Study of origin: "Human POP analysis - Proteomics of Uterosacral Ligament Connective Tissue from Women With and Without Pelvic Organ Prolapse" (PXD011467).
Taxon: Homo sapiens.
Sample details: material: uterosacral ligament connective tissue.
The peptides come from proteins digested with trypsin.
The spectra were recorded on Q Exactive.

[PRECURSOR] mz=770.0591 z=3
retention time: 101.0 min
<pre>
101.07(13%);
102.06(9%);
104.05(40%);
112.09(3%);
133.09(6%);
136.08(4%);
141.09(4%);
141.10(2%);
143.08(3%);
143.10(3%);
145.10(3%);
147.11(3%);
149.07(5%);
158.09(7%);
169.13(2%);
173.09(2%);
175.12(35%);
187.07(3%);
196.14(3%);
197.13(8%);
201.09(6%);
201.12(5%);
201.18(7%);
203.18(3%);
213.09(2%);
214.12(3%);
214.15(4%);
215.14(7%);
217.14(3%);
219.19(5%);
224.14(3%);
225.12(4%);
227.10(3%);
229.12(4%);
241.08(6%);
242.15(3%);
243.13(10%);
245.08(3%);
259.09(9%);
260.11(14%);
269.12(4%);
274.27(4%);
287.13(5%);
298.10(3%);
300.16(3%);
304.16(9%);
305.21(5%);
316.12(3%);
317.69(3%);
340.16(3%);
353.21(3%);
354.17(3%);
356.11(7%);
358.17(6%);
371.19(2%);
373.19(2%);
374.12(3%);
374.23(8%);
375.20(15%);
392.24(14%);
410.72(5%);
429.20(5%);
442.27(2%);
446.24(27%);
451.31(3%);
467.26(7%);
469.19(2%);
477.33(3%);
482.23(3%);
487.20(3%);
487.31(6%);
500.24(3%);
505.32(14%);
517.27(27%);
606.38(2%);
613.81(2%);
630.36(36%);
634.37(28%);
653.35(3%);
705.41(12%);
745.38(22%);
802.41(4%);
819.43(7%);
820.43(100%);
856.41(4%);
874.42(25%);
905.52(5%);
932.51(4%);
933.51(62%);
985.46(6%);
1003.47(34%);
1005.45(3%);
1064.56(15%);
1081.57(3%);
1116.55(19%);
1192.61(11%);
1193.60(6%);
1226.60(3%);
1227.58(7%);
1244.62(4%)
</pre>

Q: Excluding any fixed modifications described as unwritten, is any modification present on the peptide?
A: Yes. On the peptide: an iTRAQ 8-plex tag on the N-terminus and deamidation on Q10.

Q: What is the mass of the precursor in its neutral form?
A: 2307.155 Da, found by subtracting 1.00728 from the m/z and multiplying the difference by 3.

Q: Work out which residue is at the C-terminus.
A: R, arginine.

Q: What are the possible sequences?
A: (itraq8)-SLEADLMQLQ(deam)EDLAAAER
Est. probability: 0.99

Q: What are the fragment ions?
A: [(101.07, "Q immonium"), (102.06, "E immonium"), (104.05, "M immonium"), (112.09, "R-NH3 immonium"), (143.08, "internal AA"), (158.09, "y1-NH3"), (173.09, "internal EA-CO"), (175.12, "y1"), (187.07, "internal AD"), (201.09, "internal EA"), (201.12, "internal DL-CO"), (214.12, "internal AAA"), (214.15, "internal QL-CO"), (215.14, "internal LE-CO"), (225.12, "internal LE-H2O"), (229.12, "internal DL"), (241.08, "internal Q(deam)E-H2O"), (242.15, "internal QL"), (243.13, "internal LE"), (245.08, "internal ED"), (259.09, "internal Q(deam)E"), (260.11, "internal MQ"), (287.13, "y2-NH3"), (298.10, "internal EAD-H2O"), (300.16, "internal ADL"), (304.16, "y2"), (316.12, "internal EAD"), (356.11, "internal Q(deam)ED-H2O"), (358.17, "y3-NH3"), (371.19, "internal QLQ(deam)"), (373.19, "y7++"), (374.12, "internal Q(deam)ED"), (375.20, "y3"), (392.24, "b1"), (429.20, "y4-NH3"), (446.24, "y4"), (477.33, "a2"), (487.20, "internal LQ(deam)ED"), (487.31, "b2-H2O"), (500.24, "y5-NH3"), (505.32, "b2"), (517.27, "y5"), (606.38, "a3"), (613.81, "y11-H2O++"), (630.36, "y6"), (634.37, "b3"), (705.41, "b4"), (745.38, "y7"), (820.43, "b5"), (856.41, "y8-H2O"), (874.42, "y8"), (905.52, "a6"), (933.51, "b6"), (985.46, "y9-H2O"), (1003.47, "y9"), (1064.56, "b7"), (1116.55, "y10"), (1192.61, "b8"), (1226.60, "y11-H2O"), (1227.58, "y11-NH3"), (1244.62, "y11")]